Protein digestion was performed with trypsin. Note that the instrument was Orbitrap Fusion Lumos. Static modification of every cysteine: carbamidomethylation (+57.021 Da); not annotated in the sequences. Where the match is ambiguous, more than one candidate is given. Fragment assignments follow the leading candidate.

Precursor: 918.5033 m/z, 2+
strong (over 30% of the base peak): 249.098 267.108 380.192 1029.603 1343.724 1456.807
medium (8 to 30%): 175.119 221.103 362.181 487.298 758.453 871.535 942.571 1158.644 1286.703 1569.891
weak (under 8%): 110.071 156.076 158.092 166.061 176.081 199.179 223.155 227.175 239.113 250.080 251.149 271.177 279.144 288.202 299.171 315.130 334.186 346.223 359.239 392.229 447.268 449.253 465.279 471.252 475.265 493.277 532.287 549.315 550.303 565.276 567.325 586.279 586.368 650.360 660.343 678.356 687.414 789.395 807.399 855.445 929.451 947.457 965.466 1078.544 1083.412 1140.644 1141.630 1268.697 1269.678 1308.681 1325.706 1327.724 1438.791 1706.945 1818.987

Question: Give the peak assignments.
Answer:
mz,ion
175.119,y1 +R
288.202,y2 +I
359.239,y3 +A
487.298,y5 +GA
586.368,y6 +V
687.414,y7 +T
758.453,y8 +A
871.535,y9 +I
942.571,y10 +A
1029.603,y11 +S
1158.644,y12 +E
1286.703,y13 +Q
1343.724,y14 +G
1456.807,y15 +I
1569.891,y16 +I
1706.945,y17 +H
267.108,b2 +EH
380.192,b3 +I
493.277,b4 +I
678.356,b6 +GQ
807.399,b7 +E
965.466,b9 +SA
1078.544,b10 +I
158.092,y1-NH3
271.177,y2-NH3
1140.644,y12-H2O
1268.697,y13-H2O
1269.678,y13-NH3
1325.706,y14-H2O
1438.791,y15-H2O
249.098,b2-H2O
362.181,b3-H2O
475.265,b4-H2O
532.287,b5-H2O
660.343,b6-H2O
789.395,b7-H2O
947.457,b9-H2O
239.113,a2
465.279,a4
650.360,a6
199.179,internal II-CO
223.155,internal HI-CO
227.175,internal II
251.149,internal HI
299.171,internal IGQ
315.130,internal GQE
110.071,immonium H

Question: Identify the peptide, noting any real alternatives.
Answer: EHIIGQESAIATVGAAIR
Conf.: 99%

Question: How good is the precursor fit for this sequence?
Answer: The calculated m/z is 918.5023, so the error is +1.1 ppm.

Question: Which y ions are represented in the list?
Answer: y1, y2, y3, y5, y6, y7, y8, y9, y10, y11, y12, y13, y14, y15, y16 and y17.

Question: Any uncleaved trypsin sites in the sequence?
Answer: There are none.

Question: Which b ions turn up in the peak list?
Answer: b2, b3, b4, b6, b7, b9 and b10.